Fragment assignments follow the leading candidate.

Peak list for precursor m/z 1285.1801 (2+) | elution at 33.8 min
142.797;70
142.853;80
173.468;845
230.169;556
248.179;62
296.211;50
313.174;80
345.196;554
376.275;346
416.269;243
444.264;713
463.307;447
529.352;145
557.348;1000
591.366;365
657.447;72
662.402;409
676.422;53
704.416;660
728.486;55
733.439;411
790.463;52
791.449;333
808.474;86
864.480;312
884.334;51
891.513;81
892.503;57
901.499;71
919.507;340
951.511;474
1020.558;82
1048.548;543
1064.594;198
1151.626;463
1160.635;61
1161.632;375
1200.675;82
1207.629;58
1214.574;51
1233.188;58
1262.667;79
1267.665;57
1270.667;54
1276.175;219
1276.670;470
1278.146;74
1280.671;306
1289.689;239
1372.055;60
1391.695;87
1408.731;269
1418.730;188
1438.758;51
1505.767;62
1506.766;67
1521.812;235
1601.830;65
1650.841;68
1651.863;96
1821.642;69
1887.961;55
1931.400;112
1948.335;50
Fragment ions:
mz,ion
376.275,y1 +K(tmt)
463.307,y2 +S
591.366,y3 +Q
662.402,y4 +A
733.439,y5 +A
864.480,y6 +M
951.511,y7 +S
1064.594,y8 +L
1151.626,y9 +S
1280.671,y10 +E
1408.731,y11 +Q
1521.812,y12 +L
1650.841,y13 +E
345.196,b1 +(tmt)-D
444.264,b2 +V
557.348,b3 +I
704.416,b4 +F
791.449,b5 +S
919.507,b6 +Q
1048.548,b7 +E
1161.632,b8 +L
1289.689,b9 +Q
1418.730,b10 +E
1505.767,b11 +S
1262.667,y10-H2O
1391.695,y11-NH3
901.499,b6-H2O
1601.830,b12-NH3
416.269,a2
529.352,a3
676.422,a4
891.513,a6
1020.558,a7
1276.175,prec-H2O(2+)
1276.670,prec-NH3(2+)
230.169,tag ion
1506.766,b11 13C
Peptide call: (tmt)-DVIFSQELQESLSMAAQSK(tmt) (prob. 99%)
Calculated mass: 2568.3511 Da
Precursor error: -2.1 ppm
Share of listed intensity explained: 82%
Bonds covered: 18 of 18
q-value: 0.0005
From protein: Prohibitin-like protein (CTHT_0006590, G0RYG3)
Measured neutral mass: 2568.346 Da
Residues whose order the peaks leave open: none

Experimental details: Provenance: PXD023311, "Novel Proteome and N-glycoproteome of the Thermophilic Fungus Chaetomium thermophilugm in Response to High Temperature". The sample was taken from Thermochaetoides thermophila. The sample: strain: CGMCC 3.17990; material: mycelium; medium: CCM medium; time: 3 days growth; temperature: 30, 50 and 55 °C mixed in one TMT set; fraction: 5. The proteins underwent trypsin digestion. Peptides were fragmented with HCD and the spectra were recorded on Q Exactive Plus.